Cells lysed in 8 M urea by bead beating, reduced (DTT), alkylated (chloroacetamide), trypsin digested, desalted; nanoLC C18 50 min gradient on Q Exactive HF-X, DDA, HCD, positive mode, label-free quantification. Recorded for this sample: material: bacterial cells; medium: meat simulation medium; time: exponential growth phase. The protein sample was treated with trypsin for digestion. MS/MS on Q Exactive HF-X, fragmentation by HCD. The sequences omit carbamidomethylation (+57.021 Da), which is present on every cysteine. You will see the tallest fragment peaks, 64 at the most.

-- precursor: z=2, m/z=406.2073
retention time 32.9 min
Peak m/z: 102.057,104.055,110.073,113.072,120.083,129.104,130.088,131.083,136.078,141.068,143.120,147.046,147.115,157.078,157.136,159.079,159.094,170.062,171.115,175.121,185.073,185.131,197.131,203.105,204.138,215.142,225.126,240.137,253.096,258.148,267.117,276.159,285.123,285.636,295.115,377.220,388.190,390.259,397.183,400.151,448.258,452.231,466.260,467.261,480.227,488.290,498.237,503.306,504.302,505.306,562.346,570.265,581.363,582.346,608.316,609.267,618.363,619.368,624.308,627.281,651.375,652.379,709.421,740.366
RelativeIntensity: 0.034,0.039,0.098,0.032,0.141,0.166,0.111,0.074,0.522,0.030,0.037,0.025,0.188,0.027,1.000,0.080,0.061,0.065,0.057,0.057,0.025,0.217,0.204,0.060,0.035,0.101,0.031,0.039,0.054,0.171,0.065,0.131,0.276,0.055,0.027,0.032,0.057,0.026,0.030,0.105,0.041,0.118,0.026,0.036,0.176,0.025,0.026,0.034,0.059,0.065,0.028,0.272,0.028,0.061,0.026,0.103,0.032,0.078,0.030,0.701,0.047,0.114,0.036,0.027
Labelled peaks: 285.12 [y(2)] | 400.15 [y(3)] | 570.27 [y(5)] | 285.64 [y(5)^2+] | 627.28 [y(6)] | 740.37 [y(7)] | 185.13 [b(2)] | 609.27 [y(6)-H2O] | 157.14 [a(2)] | 102.06 [imm. E] | 110.07 [imm. H]
Suggested sequence: ALGGLDHE
P(correct): 95%
Modified residues: none | Elemental formula: C34H54N10O13 | Calculated monoisotopic mass: 810.3872 Da | Error: +15.8 ppm | Bonds covered: 5 of 7 | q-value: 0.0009 | Precursor neutral mass: 810.400 Da | Order not fixed by the main ion series: G4-L5, H7-E8